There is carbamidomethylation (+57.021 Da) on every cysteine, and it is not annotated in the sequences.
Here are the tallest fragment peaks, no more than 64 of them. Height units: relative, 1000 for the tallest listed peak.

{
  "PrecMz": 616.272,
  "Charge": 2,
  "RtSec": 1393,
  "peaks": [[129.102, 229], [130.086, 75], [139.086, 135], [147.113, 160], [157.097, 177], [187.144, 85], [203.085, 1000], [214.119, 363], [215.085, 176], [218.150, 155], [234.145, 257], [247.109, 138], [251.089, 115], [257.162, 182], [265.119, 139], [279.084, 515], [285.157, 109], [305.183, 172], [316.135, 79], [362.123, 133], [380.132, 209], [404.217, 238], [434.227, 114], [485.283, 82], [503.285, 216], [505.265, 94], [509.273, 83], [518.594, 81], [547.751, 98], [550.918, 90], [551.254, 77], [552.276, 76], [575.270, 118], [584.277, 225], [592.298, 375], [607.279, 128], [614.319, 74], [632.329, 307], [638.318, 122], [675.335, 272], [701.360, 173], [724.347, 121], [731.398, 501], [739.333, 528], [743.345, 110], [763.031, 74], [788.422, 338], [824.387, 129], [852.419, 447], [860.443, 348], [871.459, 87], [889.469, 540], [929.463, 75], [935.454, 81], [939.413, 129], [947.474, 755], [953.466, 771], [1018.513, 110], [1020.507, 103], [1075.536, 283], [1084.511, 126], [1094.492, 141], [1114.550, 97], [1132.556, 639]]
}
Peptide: M[Oxidation]MTIM[Oxidation]SAEASK
Confidence: 80%
Next best: MM[Oxidation]TIM[Oxidation]SAEASK (confidence 15%)
Positional isomers that this scan does not fully resolve.
Protein match: Small ribosomal subunit protein eS1 (RPS3A, A0A125YZM9) | Position in protein: 168-178 | Protein's organism: Toxoplasma gondii
Annotation (first sequence): 129.102 = y1-18 | 130.086 = y1-17 | 147.113 = y1 | 215.085 = b2-64 | 234.145 = y2 | 251.089 = a2 | 279.084 = b2 | 305.183 = y3 | 316.135 = b3-64 | 362.123 = b3-18 | 380.132 = b3 | 434.227 = y4 | 505.265 = y5 | 575.270 = y6-17 | 584.277 = parent-64^2 | 592.298 = y6 | 675.335 = y7-64 | 739.333 = y7 | 788.422 = y8-64 | 852.419 = y8 | 889.469 = y9-64 | 935.454 = y9-18 | 953.466 = y9 | 1020.507 = y10-64 | 1084.511 = y10
Likely also present: VGGASEVEVGEAK [z=2] - 157.097 = b2 | 214.119 = b3 | 218.150 = y2 | 285.157 = b4 | 404.217 = y4 | 503.285 = y5 | 632.329 = y6 | 731.398 = y7 | 860.443 = y8 | 947.474 = y9 | 1018.513 = y10 | 1075.536 = y11 | 1132.556 = y12

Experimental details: Material from Toxoplasma gondii ME49 was analysed. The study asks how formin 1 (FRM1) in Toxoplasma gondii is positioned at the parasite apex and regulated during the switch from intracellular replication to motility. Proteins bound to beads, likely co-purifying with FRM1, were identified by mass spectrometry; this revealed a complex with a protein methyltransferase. Sample details: strain: ME49; extract: in-gel tryptic digest. Proteolytic enzyme: trypsin. Acquired on Orbitrap Eclipse.